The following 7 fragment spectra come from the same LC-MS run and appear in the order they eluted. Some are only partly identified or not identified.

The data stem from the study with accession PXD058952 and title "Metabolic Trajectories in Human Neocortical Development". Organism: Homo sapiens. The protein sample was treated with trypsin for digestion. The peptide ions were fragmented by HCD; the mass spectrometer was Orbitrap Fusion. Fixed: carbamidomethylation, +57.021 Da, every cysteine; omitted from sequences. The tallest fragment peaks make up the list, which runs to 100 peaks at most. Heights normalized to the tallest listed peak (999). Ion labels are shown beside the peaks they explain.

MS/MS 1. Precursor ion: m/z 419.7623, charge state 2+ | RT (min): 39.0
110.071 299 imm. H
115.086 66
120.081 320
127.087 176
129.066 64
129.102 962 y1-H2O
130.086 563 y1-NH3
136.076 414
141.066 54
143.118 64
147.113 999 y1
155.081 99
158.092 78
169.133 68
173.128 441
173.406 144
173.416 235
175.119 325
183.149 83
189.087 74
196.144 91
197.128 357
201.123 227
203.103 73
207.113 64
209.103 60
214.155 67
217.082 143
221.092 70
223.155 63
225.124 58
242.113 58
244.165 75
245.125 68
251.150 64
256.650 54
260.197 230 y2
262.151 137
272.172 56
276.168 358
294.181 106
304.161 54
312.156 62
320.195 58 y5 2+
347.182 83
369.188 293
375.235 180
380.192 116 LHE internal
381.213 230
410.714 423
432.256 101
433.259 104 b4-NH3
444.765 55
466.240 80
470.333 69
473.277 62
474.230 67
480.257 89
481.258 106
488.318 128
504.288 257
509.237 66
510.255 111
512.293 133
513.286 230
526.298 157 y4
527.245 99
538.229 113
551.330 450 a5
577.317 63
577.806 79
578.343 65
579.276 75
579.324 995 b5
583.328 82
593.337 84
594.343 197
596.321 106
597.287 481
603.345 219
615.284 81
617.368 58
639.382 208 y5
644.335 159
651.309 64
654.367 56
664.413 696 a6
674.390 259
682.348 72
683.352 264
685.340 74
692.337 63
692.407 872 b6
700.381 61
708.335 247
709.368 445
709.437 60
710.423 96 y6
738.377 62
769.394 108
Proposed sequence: KALHELK (prob. 90%)
Formula: C38H67N11O10
Share of listed intensity explained: 37%
Bond coverage: 5 of 6

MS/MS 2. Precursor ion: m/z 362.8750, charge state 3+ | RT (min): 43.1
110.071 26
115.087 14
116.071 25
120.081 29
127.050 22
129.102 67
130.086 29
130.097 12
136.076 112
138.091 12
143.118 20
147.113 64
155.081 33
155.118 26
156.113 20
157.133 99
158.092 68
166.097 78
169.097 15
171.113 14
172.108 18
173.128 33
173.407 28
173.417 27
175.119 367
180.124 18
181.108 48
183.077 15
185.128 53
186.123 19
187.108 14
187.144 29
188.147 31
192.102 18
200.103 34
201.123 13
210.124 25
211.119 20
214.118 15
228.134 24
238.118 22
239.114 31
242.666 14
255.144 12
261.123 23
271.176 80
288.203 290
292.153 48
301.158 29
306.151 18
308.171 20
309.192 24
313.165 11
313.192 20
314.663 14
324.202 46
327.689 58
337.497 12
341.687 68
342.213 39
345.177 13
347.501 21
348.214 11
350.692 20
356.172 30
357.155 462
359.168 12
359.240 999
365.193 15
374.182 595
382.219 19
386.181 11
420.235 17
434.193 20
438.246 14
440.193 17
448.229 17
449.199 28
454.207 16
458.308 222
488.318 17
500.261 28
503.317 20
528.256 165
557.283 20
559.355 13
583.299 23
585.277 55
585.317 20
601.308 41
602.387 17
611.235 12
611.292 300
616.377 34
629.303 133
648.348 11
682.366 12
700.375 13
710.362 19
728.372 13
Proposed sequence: not identified

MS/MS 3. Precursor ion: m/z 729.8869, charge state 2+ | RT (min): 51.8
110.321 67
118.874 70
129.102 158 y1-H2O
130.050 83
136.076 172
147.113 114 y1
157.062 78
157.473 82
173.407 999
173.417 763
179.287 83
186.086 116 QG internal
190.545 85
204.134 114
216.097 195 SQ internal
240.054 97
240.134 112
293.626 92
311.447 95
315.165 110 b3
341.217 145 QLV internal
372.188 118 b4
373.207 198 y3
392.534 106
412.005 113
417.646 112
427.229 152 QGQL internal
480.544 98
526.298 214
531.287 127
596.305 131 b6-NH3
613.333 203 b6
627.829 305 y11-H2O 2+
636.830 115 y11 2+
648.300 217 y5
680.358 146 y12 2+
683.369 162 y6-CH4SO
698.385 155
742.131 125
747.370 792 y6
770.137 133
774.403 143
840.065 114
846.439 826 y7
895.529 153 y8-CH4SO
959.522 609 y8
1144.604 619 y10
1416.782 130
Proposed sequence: VSQGQLVVM(+15.99)QPEK (prob. 99%)
Formula: C62H107N17O21S
Share of listed intensity explained: 55%
Bond coverage: 10 of 12

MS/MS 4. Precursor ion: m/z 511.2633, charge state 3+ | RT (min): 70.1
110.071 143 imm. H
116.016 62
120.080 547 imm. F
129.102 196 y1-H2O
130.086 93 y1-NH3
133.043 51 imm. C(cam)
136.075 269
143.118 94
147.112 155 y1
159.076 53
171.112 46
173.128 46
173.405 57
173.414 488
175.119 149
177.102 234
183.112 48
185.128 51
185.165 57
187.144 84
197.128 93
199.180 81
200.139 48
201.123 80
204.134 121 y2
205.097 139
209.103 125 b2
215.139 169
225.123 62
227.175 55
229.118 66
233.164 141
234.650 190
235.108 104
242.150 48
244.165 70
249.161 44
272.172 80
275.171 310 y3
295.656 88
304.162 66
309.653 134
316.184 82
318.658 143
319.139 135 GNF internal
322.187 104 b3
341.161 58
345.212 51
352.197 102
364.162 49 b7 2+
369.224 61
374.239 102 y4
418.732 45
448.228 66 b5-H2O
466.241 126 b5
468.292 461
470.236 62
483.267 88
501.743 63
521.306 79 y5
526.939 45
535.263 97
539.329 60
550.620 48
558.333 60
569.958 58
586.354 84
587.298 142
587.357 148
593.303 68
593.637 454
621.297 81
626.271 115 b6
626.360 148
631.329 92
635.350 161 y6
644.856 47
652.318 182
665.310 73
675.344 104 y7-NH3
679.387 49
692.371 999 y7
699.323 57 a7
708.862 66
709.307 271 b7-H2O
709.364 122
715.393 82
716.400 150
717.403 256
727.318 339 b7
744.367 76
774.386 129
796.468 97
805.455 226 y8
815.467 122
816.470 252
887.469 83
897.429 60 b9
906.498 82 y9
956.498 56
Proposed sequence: AHLGSCTLGNFVAGK (prob. 99%)
Formula: C66H106N20O20S
Share of listed intensity explained: 37%
Bond coverage: 12 of 14

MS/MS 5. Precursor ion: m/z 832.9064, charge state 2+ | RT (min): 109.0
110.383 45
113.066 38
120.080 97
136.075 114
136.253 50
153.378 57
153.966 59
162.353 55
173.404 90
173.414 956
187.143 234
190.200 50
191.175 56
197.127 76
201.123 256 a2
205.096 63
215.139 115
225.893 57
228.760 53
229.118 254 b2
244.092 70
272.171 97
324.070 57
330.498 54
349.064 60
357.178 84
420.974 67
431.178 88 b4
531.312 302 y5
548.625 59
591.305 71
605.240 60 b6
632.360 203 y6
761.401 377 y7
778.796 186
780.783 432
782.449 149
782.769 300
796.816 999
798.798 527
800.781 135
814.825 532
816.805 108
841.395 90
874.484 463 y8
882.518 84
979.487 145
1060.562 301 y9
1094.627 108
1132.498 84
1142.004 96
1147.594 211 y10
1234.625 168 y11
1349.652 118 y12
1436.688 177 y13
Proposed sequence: DLSDSSWIETPSSIK (prob. 99%)
Formula: C72H113N17O28
Share of listed intensity explained: 30%
Bond coverage: 9 of 14

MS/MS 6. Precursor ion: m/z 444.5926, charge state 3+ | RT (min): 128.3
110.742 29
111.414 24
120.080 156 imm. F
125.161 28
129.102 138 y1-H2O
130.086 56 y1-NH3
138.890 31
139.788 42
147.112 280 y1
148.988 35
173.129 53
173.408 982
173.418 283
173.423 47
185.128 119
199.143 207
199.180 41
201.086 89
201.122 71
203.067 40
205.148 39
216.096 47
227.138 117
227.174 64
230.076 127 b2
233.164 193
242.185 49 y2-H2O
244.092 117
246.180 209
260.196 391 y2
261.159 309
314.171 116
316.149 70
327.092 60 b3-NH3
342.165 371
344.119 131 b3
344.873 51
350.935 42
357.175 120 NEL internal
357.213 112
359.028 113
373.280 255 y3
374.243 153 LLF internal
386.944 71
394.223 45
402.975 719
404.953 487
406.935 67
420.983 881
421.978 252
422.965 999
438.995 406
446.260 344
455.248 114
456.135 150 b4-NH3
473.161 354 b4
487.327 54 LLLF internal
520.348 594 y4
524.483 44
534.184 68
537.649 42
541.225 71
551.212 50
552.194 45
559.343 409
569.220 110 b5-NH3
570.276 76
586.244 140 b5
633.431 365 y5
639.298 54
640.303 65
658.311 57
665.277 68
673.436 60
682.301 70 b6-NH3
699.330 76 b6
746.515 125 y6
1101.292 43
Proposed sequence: DNNELLLFILK (prob. 99%)
Formula: C62H102N14O18
Share of listed intensity explained: 29%
Bond coverage: 9 of 10

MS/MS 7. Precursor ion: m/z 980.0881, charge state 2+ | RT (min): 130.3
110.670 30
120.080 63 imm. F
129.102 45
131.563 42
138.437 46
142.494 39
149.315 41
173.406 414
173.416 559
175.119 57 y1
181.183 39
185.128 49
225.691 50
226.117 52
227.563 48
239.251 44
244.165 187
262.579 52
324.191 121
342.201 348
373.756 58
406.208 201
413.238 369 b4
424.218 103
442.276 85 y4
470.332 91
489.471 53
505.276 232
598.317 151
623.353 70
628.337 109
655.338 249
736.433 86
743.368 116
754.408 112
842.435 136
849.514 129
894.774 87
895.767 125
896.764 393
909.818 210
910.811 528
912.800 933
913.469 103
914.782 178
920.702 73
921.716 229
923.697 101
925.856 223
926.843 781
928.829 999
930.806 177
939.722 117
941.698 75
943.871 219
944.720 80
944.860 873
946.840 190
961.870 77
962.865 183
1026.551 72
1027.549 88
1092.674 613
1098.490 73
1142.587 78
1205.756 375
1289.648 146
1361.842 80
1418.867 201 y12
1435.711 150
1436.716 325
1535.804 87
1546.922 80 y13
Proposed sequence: LGLEQRRIFLPPPPGIR (prob. 90%)
Formula: C91H151N27O21
Share of listed intensity explained: 6%
Bond coverage: 4 of 16